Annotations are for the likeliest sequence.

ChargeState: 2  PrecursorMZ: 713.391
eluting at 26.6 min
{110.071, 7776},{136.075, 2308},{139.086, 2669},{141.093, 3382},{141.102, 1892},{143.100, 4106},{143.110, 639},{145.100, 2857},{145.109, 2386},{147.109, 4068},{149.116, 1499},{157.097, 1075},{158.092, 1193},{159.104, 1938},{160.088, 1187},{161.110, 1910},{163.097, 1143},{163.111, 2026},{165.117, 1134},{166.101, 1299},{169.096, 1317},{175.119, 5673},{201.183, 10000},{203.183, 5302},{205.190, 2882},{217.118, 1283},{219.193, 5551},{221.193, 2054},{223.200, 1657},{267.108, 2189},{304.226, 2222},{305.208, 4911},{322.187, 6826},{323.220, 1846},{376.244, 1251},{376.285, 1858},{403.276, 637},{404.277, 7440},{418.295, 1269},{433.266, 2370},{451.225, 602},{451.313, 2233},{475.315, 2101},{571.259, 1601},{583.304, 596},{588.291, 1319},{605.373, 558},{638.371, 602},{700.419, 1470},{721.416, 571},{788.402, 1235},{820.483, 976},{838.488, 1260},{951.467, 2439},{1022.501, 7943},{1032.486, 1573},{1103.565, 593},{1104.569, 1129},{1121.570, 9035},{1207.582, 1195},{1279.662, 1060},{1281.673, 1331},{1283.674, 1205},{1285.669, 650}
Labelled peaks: 175.119 -> y1; 322.187 -> y2; 451.225 -> y3; 588.291 -> y4; 788.402 -> y6; 951.467 -> y7; 1022.501 -> y8; 404.277 -> b1; 475.315 -> b2; 638.371 -> b3; 838.488 -> b5; 158.092 -> y1-NH3; 571.259 -> y4-NH3; 721.416 -> b4-H2O; 820.483 -> b5-H2O; 376.285 -> a1; 110.071 -> imm. H; 136.075 -> imm. Y
Assignment: (itraq8)-VAYTVHEFR 0.99
Elemental formula: C59[13C]7H100N17[15N]O17
Explained intensity: 34%
Cleavages seen: 7 of 8
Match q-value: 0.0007
Order not fixed by the main ion series: T4-V5

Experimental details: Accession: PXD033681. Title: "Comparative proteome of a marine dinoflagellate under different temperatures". The sample was taken from Prorocentrum donghaiense. Sample details: material: cells; medium: K medium in filtered seawater (30 psu); itraq mix: 19, 22, 25 and 28 °C, two biological replicates each. The protease used was trypsin. For these measurements the instrument was Q Exactive and fragmentation was done by HCD.